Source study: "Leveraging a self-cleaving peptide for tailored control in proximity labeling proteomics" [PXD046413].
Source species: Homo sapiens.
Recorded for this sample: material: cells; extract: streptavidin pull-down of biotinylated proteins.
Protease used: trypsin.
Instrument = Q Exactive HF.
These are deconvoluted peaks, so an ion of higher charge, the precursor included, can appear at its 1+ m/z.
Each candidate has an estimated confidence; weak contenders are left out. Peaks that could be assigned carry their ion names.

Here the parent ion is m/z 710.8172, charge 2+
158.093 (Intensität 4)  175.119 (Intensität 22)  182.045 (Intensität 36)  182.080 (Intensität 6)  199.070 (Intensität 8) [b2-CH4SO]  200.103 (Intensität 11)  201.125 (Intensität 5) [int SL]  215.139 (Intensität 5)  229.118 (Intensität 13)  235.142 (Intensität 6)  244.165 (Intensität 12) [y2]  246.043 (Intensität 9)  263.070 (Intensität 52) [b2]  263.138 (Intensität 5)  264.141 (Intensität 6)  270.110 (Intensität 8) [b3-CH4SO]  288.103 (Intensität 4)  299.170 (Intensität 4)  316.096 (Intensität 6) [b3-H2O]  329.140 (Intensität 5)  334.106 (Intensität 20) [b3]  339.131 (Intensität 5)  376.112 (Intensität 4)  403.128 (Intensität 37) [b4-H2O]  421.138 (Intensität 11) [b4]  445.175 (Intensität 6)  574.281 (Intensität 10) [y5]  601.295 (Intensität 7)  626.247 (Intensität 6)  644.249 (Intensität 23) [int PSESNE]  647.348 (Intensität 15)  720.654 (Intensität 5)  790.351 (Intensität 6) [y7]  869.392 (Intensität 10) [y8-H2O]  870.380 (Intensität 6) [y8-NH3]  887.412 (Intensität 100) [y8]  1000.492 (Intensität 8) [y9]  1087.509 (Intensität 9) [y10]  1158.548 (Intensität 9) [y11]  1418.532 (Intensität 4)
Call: DM[+15.9949]ASLPSESNEPK
Estimated confidence: 99%
Other possibilities: none
Molecular formula: C57H93N15O25S
Calculated monoisotopic mass: 1419.6188 Da
Cleavages seen: 7 of 12
Source protein: SEC23-interacting protein (SEC23IP, Q9Y6Y8)
Location: 734-746
Species: Homo sapiens